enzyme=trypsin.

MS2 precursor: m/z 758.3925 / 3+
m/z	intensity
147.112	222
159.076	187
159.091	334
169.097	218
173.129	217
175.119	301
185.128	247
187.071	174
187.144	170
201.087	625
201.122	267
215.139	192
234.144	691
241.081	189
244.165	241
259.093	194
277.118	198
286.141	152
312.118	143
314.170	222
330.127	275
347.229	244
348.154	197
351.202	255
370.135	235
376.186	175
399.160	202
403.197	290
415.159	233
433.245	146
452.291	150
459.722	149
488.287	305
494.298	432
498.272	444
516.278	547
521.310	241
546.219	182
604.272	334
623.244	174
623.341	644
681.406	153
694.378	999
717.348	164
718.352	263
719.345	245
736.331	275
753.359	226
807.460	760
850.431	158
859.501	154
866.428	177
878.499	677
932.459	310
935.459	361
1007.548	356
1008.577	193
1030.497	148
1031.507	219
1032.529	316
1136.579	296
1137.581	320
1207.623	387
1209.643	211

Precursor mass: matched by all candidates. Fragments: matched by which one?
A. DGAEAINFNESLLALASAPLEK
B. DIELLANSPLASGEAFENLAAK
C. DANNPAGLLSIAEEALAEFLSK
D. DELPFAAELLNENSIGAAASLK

The answer is DANNPAGLLSIAEEALAEFLSK, option C.

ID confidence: confident
Peak assignments: 147.112 y1, 234.144 y2, 347.229 y3, 494.298 y4, 623.341 y5, 694.378 y6, 807.460 y7, 878.499 y8, 1007.548 y9, 1136.579 y10, 1207.623 y11, 187.071 b2, 415.159 b4, 753.359 b8, 866.428 b9, 1137.581 b12, 623.244 b7-NH3, 736.331 b8-NH3, 935.459 b10-H2O, 159.076 a2, 169.097 internal PA, 173.129 internal LS-CO, 185.128 internal IA, 201.087 internal AE, 201.122 internal LS, 241.081 internal EE-H2O, 259.093 internal EE, 277.118 internal EF, 312.118 internal AEE-H2O, 314.170 internal IAE, 330.127 internal AEE, 348.154 internal AEF, 452.291 internal PAGLL